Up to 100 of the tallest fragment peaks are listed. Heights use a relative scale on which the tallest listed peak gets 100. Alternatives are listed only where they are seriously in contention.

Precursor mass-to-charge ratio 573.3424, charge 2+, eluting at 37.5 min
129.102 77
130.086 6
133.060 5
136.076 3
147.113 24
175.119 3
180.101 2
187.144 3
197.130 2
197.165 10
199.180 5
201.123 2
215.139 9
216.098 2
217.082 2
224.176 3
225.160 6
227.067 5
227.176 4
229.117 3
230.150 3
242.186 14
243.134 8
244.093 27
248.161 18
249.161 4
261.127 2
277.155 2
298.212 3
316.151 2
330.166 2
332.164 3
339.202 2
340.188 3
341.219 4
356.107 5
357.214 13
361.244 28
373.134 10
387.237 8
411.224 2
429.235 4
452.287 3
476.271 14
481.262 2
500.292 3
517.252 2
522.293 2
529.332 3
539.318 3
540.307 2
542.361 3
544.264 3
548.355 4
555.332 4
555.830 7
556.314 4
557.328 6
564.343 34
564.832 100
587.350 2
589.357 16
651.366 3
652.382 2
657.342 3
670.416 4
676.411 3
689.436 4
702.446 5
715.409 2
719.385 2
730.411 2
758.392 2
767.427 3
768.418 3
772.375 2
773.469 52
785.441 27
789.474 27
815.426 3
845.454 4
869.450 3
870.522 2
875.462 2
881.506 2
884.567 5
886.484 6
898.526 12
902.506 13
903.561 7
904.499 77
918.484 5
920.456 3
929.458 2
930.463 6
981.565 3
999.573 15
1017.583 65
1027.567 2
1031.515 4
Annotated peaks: 147.11 = y1; 248.16 = y2; 361.24 = y3; 476.27 = y4; 589.36 = y5; 702.45 = y6; 789.47 = y7; 904.50 = y8; 1017.58 = y9; 242.19 = b2; 357.21 = b3; 557.33 = b5; 670.42 = b6; 785.44 = b7; 898.53 = b8; 999.57 = b9; 500.29 = b9(2+); 129.10 = y1-18; 130.09 = y1-17; 230.15 = y2-18; 886.48 = y8-18; 224.18 = b2-18; 225.16 = b2-17; 339.20 = b3-18; 340.19 = b3-17; 539.32 = b5-18; 540.31 = b5-17; 767.43 = b7-18; 768.42 = b7-17; 881.51 = b8-17; 981.57 = b9-18; 529.33 = a5; 564.34 = prec-18(2+); 564.83 = prec-17(2+); 187.14 = int LT-28; 197.13 = int LT-18; 199.18 = int II-28; 201.12 = int SI; 215.14 = int LT; 227.18 = int II; 229.12 = int LD; 316.15 = int LDS; 330.17 = int DLT; 429.24 = int LDSI
Potential peptides:
  KLDSIIDLTK (99%)
Molecular formula: C51H92N12O17
Precursor error: -0.1 ppm
Matched intensity: 70%
Cleavages seen: 9 of 9
Another precursor seems to contribute: DQEPGAFIIR, charge 2, m/z 573.30; its peaks: 175.12 = y1; 244.09 = b2; 373.13 = b3; 548.36 = y4; 676.41 = y6; 773.47 = y7; 902.51 = y8

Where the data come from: Sample conditions: run type: standard. Precursors were fragmented using HCD. The sample consists of synthetic peptides.